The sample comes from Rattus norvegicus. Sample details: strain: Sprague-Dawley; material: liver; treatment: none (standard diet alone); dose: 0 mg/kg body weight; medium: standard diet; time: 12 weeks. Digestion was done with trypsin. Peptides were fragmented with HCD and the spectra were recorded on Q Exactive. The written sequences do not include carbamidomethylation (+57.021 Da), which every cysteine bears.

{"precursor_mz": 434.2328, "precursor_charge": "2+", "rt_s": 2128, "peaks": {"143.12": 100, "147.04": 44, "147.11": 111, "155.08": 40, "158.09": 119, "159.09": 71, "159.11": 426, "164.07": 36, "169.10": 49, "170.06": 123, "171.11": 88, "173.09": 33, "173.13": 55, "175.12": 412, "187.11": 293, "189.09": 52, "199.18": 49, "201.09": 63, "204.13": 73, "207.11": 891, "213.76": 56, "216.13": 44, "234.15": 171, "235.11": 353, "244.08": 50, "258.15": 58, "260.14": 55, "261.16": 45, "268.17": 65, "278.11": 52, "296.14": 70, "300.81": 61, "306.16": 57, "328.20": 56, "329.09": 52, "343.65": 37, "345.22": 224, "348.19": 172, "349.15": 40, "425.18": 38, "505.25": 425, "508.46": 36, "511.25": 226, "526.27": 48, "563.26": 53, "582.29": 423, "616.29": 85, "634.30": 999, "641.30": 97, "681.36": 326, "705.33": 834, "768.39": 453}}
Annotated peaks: y1 +K at 147.11; y2 +S at 234.15; y3 +N at 348.19; y4 +Y at 511.25; y5 +A at 582.29; y6 +V at 681.36; y7 +S at 768.39; b2 +VS at 187.11; y2-H2O at 216.13; b2-H2O at 169.10; b3-H2O at 268.17; a2 at 159.11; int SVA at 258.15; int AYN at 349.15
Proposed peptide: VSVAYNSK
Probability: 99%
Modifications: none | Molecular formula: C38H62N10O13 | Calculated monoisotopic mass: 866.4498 Da | Error: +1.5 ppm | Matched intensity: 32% | Protein: Coagulation factor IX (F9, P16296) | Measured neutral mass: 866.451 Da | Stretches of unproven order: none